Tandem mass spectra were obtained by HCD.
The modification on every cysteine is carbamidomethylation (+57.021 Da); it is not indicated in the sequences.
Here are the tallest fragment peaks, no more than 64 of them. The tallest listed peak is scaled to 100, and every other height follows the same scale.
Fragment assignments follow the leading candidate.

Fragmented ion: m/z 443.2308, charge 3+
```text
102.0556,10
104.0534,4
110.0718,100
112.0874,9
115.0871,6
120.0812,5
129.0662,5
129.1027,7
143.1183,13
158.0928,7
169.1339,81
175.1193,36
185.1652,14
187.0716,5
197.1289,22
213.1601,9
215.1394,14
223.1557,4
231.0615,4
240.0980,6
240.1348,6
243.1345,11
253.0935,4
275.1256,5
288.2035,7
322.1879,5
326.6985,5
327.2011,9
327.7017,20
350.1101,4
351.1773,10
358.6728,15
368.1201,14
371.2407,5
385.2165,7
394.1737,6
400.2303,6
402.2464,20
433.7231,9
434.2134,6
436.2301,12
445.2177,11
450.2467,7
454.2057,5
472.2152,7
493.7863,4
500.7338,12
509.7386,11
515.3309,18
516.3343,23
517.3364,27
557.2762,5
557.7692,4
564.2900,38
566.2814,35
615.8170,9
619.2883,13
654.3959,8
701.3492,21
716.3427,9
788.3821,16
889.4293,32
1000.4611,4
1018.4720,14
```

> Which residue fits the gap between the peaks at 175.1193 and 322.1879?
The spacing comes out at 147.0686. That corresponds to phenylalanine (F), residue mass 147.0684.

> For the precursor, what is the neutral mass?
(m/z − 1.00728) × 3 = 1326.671 Da.

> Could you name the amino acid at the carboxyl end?
Arginine, symbol R.

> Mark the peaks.
175.1193 y1
322.1879 y2
436.2301 y3
564.2900 y4
701.3492 y5
351.1773 y5^2
788.3821 y6
889.4293 y7
445.2177 y7^2
1018.4720 y8
509.7386 y8^2
566.2814 y9^2
615.8170 y10^2
197.1289 b2
158.0928 y1-NH3
1000.4611 y8-H2O
500.7338 y8-H2O^2
557.2762 y9-H2O^2
557.7692 y9-NH3^2
169.1339 a2
185.1652 VL-CO internal
213.1601 VL internal
215.1394 LE-CO internal
243.1345 LE internal
454.2057 TSHQ internal
102.0556 imm E
110.0718 imm H
112.0874 imm R-NH3
120.0812 imm F

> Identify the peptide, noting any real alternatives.
PVLETSHQNFR (99%)

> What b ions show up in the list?
b2.